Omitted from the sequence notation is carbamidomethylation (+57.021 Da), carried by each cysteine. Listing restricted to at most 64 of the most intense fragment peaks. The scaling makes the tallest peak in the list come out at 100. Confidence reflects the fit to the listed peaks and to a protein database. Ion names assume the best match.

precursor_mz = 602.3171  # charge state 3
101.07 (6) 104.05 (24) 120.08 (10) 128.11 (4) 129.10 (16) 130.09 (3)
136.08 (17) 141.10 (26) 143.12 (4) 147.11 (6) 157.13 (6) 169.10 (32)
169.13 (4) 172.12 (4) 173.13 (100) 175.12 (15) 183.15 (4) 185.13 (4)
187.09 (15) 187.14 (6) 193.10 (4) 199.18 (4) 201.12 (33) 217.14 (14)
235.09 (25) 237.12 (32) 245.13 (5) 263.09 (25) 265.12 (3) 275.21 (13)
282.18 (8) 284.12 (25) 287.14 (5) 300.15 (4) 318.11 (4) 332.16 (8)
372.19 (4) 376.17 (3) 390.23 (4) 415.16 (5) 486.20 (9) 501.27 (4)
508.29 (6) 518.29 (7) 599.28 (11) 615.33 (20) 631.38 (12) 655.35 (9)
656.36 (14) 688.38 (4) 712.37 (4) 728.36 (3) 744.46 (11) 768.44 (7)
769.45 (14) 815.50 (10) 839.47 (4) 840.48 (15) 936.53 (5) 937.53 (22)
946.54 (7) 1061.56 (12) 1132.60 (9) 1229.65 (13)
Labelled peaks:
imm(Q) 101.07
imm(M) 104.05
y1-H2O 129.10
y1-NH3 130.09
y1 147.11
a2 173.13
b2 201.12
y2 275.21
int. LPA 282.18
int. PAD 284.12
int. ADM 318.11
b3 332.16
int. QDK 372.19
int. LMM 376.17
y3 390.23
int. PADM 415.16
int. PADMA 486.20
y4-NH3 501.27
y4 518.29
int. PADMAL 599.28
y11²⁺ 615.33
y5 631.38
y6 744.46
y7 815.50
y8 946.54
y9 1061.56
y10 1132.60
y11 1229.65
Candidates: {"SLMMLPADMALIQDKK": "99%"}
PTMs: none; Monoisotopic mass: 1803.9297 Da; Precursor error: -0.1 ppm; Intensity explained: 51%; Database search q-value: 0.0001; From protein: Cytochrome c peroxidase, mitochondrial (ccp-1, Q7SDV9); Position in protein: 296-311; Protein's organism: Neurospora crassa

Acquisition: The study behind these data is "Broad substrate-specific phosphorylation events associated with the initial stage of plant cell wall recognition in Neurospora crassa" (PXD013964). Organism of origin: Neurospora crassa. Sample conditions: strain: FGSC 2489; genotype: wild type; medium: Vogel's salts, pre-grown on 2% sucrose; treatment: glucomannodextrins; dose: 2 mM; time: 2 minute. The protein sample was treated with trypsin for digestion. Mass spectrometer used: Q Exactive.